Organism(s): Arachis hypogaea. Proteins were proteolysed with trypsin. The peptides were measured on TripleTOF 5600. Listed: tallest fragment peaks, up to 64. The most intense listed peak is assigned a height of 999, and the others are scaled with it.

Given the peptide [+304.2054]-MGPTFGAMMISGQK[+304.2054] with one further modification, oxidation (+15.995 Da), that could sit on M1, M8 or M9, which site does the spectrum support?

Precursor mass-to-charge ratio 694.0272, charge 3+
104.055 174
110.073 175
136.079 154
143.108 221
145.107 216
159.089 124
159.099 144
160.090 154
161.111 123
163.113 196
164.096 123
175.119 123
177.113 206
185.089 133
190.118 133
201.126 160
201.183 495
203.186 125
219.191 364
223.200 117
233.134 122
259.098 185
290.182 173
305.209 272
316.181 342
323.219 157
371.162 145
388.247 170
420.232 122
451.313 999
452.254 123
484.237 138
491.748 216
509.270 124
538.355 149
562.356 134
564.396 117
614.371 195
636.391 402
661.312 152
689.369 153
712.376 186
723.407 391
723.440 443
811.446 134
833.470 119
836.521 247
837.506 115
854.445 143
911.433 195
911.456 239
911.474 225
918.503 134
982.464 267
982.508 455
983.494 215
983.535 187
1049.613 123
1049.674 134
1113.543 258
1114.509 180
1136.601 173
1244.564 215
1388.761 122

The peptide is [+304.2054]-M[+15.9949]GPTFGAMMISGQK[+304.2054]; the site is M1. b5 at 854.445, b6 at 911.456 and b7 at 982.508 can be matched with the modification on M1, but not with it on M8. When tested against b6 at 911.456, b7 at 982.508 and b8 at 1113.543, the placement at M1 holds and the placement at M9 does not.

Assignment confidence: near certain
Fragment ions: 104.055: Imm-M; 451.313: y1; 452.254: b1; 509.270: b2; 562.356: y2-NH3; 636.391: y3; 689.369: b4-H2O; 723.440: y4; 836.521: y5; 854.445: b5; 911.456: b6; 918.503: b7-CH4SO; 982.508: b7; 1113.543: b8; 1244.564: b9